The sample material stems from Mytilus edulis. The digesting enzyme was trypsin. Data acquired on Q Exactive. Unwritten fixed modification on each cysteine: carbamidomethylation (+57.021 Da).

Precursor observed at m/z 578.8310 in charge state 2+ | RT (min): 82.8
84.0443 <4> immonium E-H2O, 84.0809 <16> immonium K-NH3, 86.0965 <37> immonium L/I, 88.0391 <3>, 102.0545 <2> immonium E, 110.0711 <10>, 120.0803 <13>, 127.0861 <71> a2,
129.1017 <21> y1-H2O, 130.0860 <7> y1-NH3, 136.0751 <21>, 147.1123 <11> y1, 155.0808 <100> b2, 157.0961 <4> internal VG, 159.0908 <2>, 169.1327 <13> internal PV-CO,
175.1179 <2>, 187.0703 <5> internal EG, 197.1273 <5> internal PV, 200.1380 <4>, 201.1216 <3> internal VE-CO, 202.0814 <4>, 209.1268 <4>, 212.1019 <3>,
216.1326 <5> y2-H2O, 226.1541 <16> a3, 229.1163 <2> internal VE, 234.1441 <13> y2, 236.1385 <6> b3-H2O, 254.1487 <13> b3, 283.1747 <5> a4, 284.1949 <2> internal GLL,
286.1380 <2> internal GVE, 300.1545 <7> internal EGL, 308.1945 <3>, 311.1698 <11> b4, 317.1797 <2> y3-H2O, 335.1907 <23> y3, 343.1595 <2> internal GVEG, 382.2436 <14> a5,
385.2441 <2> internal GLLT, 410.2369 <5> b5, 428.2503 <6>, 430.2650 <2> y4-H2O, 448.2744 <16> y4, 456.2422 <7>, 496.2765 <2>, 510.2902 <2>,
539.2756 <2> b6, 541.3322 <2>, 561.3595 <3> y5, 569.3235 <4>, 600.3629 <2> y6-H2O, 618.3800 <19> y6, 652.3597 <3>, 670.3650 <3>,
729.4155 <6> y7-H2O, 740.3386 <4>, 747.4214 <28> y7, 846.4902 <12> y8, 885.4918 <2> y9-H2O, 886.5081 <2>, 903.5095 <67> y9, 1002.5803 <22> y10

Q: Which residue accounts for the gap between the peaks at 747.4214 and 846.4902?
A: Difference 99.0688, in line with valine (V) (residue mass 99.0684).

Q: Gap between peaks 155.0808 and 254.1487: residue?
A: gap=99.0679; residue=valine (V); residue mass=99.0684

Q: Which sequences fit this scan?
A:
  GPVGVEGLLTSK, probability 99%

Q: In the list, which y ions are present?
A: y1, y2, y3, y4, y5, y6, y7, y8, y9 and y10.

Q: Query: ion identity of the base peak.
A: The ion observed at m/z 155.0808 is b2. It represents the first 2 residues (GP), charge 1+.

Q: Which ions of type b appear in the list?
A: b2, b3, b4, b5 and b6.

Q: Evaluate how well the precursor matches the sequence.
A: The calculated value is m/z 578.8322, and the resulting error is -2.2 ppm.